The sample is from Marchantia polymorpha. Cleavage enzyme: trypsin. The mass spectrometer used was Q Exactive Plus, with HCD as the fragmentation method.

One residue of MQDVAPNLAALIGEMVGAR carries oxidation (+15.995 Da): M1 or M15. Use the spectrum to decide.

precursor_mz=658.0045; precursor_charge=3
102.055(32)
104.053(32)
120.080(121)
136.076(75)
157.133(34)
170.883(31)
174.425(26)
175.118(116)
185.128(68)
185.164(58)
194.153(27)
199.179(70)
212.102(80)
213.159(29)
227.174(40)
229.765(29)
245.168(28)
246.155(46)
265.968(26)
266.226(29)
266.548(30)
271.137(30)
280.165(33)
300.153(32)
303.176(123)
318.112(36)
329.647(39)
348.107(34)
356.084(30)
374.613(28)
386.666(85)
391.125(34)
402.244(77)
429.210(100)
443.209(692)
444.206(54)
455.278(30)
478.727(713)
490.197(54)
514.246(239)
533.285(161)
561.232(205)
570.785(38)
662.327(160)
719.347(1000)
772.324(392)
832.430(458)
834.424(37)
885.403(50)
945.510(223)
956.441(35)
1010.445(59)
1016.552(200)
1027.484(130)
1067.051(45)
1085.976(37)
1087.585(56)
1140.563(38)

M1 is the site: M(+15.99)QDVAPNLAALIGEMVGAR. What is seen for y7 at 719.347, b7 at 772.324 and y8 at 832.430 fits M1 and does not fit M15.

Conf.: near certain
Explained peaks: 102.055 imm(E); 104.053 imm(M); 157.133 LA-28 internal; 175.118 y1; 185.128 LA internal; 199.179 LI-28 internal; 212.102 b2-64; 227.174 LI internal; 246.155 y2; 300.153 IGE internal; 303.176 y3; 318.112 GEM internal; 391.125 b3; 402.244 y4; 490.197 b4; 533.285 y5; 561.232 b5; 662.327 y6; 719.347 y7; 772.324 b7; 832.430 y8; 885.403 b8; 945.510 y9; 956.441 b9; 1010.445 b10-17; 1016.552 y10; 1027.484 b10; 1087.585 y11; 1140.563 b11